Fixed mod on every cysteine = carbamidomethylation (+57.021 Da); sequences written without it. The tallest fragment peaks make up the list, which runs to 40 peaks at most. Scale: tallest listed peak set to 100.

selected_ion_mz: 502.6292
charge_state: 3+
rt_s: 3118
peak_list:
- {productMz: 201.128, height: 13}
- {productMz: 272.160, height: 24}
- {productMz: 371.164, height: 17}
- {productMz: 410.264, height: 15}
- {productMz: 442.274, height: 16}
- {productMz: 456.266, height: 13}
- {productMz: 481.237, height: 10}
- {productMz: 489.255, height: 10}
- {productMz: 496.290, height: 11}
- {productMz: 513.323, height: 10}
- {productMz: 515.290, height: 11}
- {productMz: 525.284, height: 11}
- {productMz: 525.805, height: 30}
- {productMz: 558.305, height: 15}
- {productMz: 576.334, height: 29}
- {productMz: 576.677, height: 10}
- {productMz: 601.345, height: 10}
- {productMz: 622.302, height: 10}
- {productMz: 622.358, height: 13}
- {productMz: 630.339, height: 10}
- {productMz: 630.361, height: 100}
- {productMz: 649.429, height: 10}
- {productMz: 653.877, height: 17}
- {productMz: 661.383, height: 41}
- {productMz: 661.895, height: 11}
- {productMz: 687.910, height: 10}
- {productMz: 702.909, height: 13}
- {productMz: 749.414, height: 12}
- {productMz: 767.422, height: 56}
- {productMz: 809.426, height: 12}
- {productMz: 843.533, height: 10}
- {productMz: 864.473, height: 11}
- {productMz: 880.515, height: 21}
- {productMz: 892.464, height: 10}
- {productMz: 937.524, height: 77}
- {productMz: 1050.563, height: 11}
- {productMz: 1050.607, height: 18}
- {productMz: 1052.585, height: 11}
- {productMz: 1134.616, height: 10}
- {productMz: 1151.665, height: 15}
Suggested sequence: IAGITLGIHPSWIK
Match probability: 99%
Mods: none; Elemental formula: C72H116N18O17; Error: -7.2 ppm; Explained intensity: 59%; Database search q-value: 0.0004; Protein match: Histidinol-phosphate aminotransferase (NEF87_004361, A0ABY6HZS0); Position in protein: 292-305; Organism: Candidatus Lokiarchaeum; Order taken from the database: I1-A2, G3-I4, P10-K14
Annotated peaks: 630.361 -> y5+, 937.524 -> y8+, 767.422 -> y6+, 661.383 -> y12++, 525.805 -> y9++, 576.334 -> y10++, 272.160 -> GIT internal, 880.515 -> y7+, 1050.607 -> y9+, 1151.665 -> y10+, 749.414 -> y6-H2O+, 515.290 -> y4-H2O+, 1134.616 -> y10-NH3+, 687.910 -> y13-H2O++

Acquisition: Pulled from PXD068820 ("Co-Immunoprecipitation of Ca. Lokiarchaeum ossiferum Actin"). The specimen is from Candidatus Lokiarchaeum ossiferum. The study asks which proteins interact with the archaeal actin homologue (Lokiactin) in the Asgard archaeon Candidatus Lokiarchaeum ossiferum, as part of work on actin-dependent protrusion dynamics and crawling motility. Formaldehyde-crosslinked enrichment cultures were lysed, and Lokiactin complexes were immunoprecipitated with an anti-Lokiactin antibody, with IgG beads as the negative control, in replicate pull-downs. Sample details: material: formaldehyde-crosslinked cell lysate; treatment: IgG beads (control); extract: immunoprecipitation, on-bead digest. The digesting enzyme was trypsin. Acquired on timsTOF HT.